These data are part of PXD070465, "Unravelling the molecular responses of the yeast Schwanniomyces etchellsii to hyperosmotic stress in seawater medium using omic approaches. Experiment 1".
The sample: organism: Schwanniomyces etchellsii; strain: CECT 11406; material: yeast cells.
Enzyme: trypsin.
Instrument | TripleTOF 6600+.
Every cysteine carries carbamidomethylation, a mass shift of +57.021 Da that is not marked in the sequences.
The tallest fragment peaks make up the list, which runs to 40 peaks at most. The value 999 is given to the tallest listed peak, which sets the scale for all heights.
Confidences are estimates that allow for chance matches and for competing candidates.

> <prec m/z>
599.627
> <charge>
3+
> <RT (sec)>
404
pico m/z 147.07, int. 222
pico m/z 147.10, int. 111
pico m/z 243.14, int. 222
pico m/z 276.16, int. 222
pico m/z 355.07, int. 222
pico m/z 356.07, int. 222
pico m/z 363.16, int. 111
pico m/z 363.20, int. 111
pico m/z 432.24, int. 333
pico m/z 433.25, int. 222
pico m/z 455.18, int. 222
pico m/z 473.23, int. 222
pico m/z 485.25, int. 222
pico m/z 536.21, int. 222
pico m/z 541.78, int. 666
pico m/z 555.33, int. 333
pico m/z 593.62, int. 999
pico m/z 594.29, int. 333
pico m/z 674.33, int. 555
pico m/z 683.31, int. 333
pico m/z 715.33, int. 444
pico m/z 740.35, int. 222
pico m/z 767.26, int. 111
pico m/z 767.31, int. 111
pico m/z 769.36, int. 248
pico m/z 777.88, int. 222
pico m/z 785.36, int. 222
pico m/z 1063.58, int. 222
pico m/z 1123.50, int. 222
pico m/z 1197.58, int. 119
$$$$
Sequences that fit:
  ELDNKDPVTTHDPSTK (probable, 90%)
Modified residues: none
Calculated monoisotopic mass: 1795.8588 Da
Bond coverage: 5 of 15
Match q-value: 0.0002
Order taken from the database: E1-L2, D3-K5, P7-T9, T10-D12, P13-K16
Fragment matches:
243.14	b(2)
432.24	y(4)
455.18	b(4)-NH3
541.78	y(10)^2
593.62	p-H2O^3
674.33	b(12)-H2O^2
683.31	b(12)^2
715.33	b(6)
769.36	y(14)-NH3^2
777.88	y(14)^2
785.36	y(7)
1197.58	y(11)